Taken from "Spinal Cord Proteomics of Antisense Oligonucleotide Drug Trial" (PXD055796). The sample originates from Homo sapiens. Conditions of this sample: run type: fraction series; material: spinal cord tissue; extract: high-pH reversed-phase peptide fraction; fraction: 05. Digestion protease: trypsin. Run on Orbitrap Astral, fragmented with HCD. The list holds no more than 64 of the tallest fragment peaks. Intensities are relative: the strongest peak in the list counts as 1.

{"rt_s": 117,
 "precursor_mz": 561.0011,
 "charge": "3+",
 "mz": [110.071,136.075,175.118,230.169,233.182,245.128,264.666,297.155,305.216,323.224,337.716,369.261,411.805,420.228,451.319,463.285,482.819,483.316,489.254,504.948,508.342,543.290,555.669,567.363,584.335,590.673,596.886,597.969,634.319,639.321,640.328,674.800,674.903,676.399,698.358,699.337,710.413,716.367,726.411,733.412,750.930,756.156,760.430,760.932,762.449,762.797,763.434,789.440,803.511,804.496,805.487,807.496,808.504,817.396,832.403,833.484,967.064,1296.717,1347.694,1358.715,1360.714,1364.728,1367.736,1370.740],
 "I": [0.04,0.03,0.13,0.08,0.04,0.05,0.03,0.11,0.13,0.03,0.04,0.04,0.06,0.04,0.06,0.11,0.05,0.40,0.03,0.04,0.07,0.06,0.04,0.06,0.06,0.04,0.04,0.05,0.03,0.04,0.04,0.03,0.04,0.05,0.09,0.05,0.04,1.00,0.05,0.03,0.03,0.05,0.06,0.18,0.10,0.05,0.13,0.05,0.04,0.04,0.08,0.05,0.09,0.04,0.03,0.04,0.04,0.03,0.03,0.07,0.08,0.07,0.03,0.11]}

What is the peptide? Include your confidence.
{"(+304.21)-K(+304.21)LDPAQSASR": 0.99}

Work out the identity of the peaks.
175.118 = y1, 245.128 = y2-NH3, 297.155 = int. PAQ, 305.216 = tag ion, 369.261 = b1 2+, 420.228 = y4, 483.316 = b3 2+, 567.363 = b5 2+, 674.903 = b7 2+, 698.358 = y7-H2O, 699.337 = y7-NH3, 710.413 = b8 2+, 716.367 = y7